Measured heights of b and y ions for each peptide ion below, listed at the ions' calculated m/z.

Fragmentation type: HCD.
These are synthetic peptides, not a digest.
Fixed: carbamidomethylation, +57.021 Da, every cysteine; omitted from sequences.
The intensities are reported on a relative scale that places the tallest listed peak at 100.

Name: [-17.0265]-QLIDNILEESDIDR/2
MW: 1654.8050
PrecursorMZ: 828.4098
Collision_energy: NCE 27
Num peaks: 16
175.119 10 y1+
290.146 10 y2+
338.207 14 b3+
403.230 7 y3+
453.234 9 b4+
518.257 9 y4+
567.277 30 b5+
605.289 20 y5+
680.361 74 b6+
734.332 27 y6+
793.445 7 b7+
863.374 55 y7+
976.458 100 y8+
1089.542 13 y9+
1203.585 5 y10+
1318.612 5 y11+

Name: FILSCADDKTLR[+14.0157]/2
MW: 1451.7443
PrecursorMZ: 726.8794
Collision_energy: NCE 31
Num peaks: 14
189.135 24 y1+
261.160 70 b2+
374.244 8 b3+
496.745 21 y8++
531.361 16 y4+
540.261 34 y9++
596.803 100 y10++
646.388 10 y5+
653.345 17 y11++
761.415 9 y6+
832.452 26 y7+
992.483 39 y8+
1079.515 90 y9+
1192.599 71 y10+

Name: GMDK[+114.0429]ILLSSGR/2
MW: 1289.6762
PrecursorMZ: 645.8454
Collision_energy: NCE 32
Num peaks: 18
175.119 6 y1+
189.069 6 b2+
232.140 5 y2+
304.096 2 b3+
319.172 11 y3+
406.204 46 y4+
494.301 6 y8++
519.289 51 y5+
546.234 14 b4+
551.814 6 y9++
617.335 4 y10++
632.373 100 y6+
659.318 14 b5+
745.457 63 y7+
772.402 7 b6+
885.486 4 b7+
987.595 8 y8+
1102.621 11 y9+

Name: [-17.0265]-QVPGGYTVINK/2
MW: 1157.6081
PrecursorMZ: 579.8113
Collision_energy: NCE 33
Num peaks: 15
147.113 26 y1+
211.108 2 b2+
261.156 29 y2+
308.160 1 b3+
365.182 2 b4+
374.240 17 y3+
422.203 2 b5+
473.308 6 y4+
474.761 100 y9++
574.356 15 y5+
737.419 4 y6+
785.383 3 b8+
794.441 16 y7+
851.462 49 y8+
948.515 5 y9+

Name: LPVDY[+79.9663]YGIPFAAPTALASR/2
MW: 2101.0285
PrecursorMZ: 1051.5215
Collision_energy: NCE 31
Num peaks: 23
175.119 1 y1+
211.144 5 b2+
262.151 1 y2+
310.213 2 b3+
333.188 2 y3+
425.239 4 b4+
446.272 1 y4+
517.309 1 y5+
668.269 7 b5+
715.410 13 y7+
786.447 7 y8+
831.332 4 b6+
857.484 5 y9+
888.354 19 b7+
994.979 1 y18++
1001.438 10 b8+
1004.552 3 y10+
1101.605 100 y11+
1214.689 4 y12+
1271.711 14 y13+
1434.774 7 y14+
1677.804 1 y15+
1792.831 1 y16+

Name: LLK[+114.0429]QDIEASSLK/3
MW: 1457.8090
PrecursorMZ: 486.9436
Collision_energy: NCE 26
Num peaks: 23
147.113 4 y1+
227.175 13 b2+
253.153 1 y5++
260.197 3 y2+
317.674 1 y6++
347.229 4 y3+
356.703 10 b5++
374.216 4 y7++
413.245 6 b6++
434.261 12 y4+
469.313 4 b3+
477.766 4 b7++
505.298 41 y5+
597.372 4 b4+
600.317 1 b10++
616.828 37 y10++
634.341 100 y6+
673.370 15 y11++
712.399 37 b5+
747.425 7 y7+
825.483 8 b6+
862.452 8 y8+
990.510 2 y9+

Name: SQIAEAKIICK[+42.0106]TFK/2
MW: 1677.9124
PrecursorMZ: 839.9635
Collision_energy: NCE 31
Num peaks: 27
147.113 9 y1+
216.098 100 b2+
294.181 13 y2+
329.182 34 b3+
395.229 10 y3+
400.219 14 b4+
529.262 8 b5+
540.318 4 y8++
565.334 9 y4+
575.836 6 y9++
600.299 6 b6+
640.358 4 y10++
675.876 16 y11++
725.365 28 y5+
728.394 1 b7+
732.418 19 y12++
796.447 1 y13++
838.449 33 y6+
841.478 13 b8+
951.533 36 y7+
954.562 5 b9+
1079.628 29 y8+
1114.593 1 b10+
1150.665 36 y9+
1279.708 26 y10+
1350.745 37 y11+
1463.829 14 y12+

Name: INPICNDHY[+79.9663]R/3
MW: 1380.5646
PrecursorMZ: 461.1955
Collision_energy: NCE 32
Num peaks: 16
175.119 16 y1+
228.134 30 b2+
278.107 6 y3++
325.187 8 b3+
335.621 3 y4++
392.642 7 y5++
418.149 20 y2+
472.658 84 y6++
529.200 60 y7++
555.208 50 y3+
577.726 100 y8++
634.748 7 y9++
670.234 21 y4+
784.277 32 y5+
944.308 71 y6+
1057.392 17 y7+

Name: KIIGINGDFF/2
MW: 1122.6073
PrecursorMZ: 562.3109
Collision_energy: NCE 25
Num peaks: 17
166.086 99 y1+
242.186 8 b2+
313.155 41 y2+
355.270 25 b3+
406.237 7 b8++
412.292 3 b4+
479.771 3 b9++
485.203 3 y4+
525.376 47 b5+
599.246 16 y5+
639.419 9 b6+
696.440 4 b7+
712.330 1 y6+
769.352 10 y7+
811.467 100 b8+
882.436 10 y8+
958.536 99 b9+

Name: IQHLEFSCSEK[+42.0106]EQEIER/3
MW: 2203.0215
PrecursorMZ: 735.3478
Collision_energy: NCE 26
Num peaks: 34
175.119 21 y1+
242.150 100 b2+
304.162 32 y2+
337.677 3 y5++
379.209 11 b3+
402.198 3 y6++
417.246 32 y3+
428.222 7 b7++
487.251 32 y7++
492.293 9 b4+
508.237 3 b8++
546.288 35 y4+
551.772 7 y8++
595.288 3 y9++
616.274 3 b10++
621.336 21 b5+
674.347 67 y5+
701.327 18 b11++
718.820 2 y11++
765.848 9 b12++
768.404 23 b6+
792.354 2 y12++
803.389 96 y6+
829.878 8 b13++
855.436 21 b7+
894.399 15 b14++
973.495 72 y7+
981.947 9 y15++
1015.467 17 b8+
1102.537 27 y8+
1189.570 20 y9+
1231.541 23 b10+
1401.647 7 b11+
1530.689 7 b12+

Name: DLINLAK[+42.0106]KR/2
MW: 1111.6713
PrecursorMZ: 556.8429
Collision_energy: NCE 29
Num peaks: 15
175.119 12 y1+
229.118 55 b2+
303.214 6 y2+
329.224 3 y5++
342.202 15 b3+
386.245 25 y6++
442.787 62 y7++
456.245 12 b4+
473.319 13 y3+
499.329 19 y8++
544.357 47 y4+
569.329 7 b5+
657.441 35 y5+
771.484 100 y6+
884.568 25 y7+

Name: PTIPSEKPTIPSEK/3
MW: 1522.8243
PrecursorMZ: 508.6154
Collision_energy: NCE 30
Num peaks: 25
147.113 8 y1+
199.108 33 b2+
230.624 1 y4++
276.155 3 y2+
312.192 9 b3+
363.187 3 y3+
377.211 2 b7++
386.216 27 y7++
450.263 3 y8++
460.240 43 y4+
496.277 2 b5+
514.785 1 y9++
558.301 6 y10++
573.324 4 y5+
606.827 100 y11++
625.319 7 b6+
663.369 16 y12++
674.372 7 y6+
689.367 7 b13++
713.893 7 y13++
753.414 17 b7+
771.425 53 y7+
899.520 5 y8+
1115.594 3 y10+
1212.647 7 y11+

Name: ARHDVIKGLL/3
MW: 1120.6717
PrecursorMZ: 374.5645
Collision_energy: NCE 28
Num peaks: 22
132.102 55 y1+
183.106 22 b3++
228.146 20 b2+
240.619 100 b4++
245.186 5 y2+
290.154 21 b5++
321.731 1 y6++
346.696 3 b6++
365.204 26 b3+
410.743 8 b7++
430.302 31 y4+
439.254 81 b8++
447.774 3 y8++
480.231 97 b4+
495.796 23 b9++
543.386 32 y5+
579.300 49 b5+
642.455 5 y6+
692.384 38 b6+
757.482 2 y7+
820.479 5 b7+
877.500 6 b8+